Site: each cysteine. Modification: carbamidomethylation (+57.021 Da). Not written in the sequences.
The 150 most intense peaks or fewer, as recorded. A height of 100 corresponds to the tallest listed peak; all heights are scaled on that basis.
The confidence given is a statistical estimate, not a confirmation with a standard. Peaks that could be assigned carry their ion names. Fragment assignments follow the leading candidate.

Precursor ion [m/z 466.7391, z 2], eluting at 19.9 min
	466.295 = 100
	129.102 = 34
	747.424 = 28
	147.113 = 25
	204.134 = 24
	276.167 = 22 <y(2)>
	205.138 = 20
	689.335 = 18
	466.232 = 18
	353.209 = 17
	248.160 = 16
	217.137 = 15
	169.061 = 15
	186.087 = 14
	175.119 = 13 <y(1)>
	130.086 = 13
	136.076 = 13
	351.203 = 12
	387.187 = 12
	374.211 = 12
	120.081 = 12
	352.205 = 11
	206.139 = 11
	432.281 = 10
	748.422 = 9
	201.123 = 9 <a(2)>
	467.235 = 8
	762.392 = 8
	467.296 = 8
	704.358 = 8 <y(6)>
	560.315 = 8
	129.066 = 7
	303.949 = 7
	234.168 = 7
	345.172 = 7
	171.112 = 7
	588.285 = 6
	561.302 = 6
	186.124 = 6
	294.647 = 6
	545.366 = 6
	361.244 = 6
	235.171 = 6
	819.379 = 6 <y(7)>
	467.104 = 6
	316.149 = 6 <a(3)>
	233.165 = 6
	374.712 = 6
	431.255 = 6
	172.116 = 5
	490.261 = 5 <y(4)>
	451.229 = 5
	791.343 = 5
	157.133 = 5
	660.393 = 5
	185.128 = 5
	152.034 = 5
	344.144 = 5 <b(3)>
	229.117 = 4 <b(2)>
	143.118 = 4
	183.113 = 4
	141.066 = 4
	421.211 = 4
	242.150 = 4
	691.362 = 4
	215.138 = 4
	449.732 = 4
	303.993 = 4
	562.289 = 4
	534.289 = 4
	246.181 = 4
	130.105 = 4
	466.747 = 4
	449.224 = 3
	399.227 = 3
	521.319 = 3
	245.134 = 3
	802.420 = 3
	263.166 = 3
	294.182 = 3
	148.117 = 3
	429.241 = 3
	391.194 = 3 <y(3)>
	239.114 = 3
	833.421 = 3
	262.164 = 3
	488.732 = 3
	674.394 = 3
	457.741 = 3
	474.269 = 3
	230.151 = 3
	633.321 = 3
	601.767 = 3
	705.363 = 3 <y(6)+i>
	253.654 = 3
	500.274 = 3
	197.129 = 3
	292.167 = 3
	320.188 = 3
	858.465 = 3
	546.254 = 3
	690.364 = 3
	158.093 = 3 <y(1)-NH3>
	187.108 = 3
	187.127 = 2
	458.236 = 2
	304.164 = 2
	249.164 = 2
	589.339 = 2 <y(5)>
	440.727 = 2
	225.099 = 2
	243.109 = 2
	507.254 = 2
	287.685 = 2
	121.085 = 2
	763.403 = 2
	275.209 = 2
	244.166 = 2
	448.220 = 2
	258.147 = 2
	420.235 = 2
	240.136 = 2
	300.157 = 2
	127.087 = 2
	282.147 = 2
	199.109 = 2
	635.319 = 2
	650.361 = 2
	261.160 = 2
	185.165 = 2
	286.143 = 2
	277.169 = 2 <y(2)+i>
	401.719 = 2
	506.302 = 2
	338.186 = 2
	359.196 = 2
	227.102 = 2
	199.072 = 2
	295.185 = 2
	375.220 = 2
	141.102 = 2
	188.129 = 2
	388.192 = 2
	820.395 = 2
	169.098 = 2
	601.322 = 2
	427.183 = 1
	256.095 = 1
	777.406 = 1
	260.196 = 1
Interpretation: IDDVVN[+0.9840]TR
Confidence: highly likely, 90%
Alternatives: none
Formula: C38H65N11O16; Calculated monoisotopic mass: 931.4611 Da; Backbone bonds with an ion: 7 of 7; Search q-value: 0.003; From protein: T-complex protein 1 subunit delta (CCT4, P50991); Residues: 532-539; Organism: Homo sapiens; Measured neutral mass: 931.464 Da; Residues whose order the peaks leave open: none

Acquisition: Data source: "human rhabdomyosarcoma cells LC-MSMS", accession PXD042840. Sample source (organism): Homo sapiens. Experimental condition: strain: RD cell line; EV-A71 strain H; material: cells; medium: DMEM with 2% FBS; treatment: EV-A71 infection + Pien Tze Huang; dose: 20 µg/mL Pien Tze Huang; MOI 0.01; time: 24 h. Digestion: trypsin. Measured on Q Exactive HF (HCD).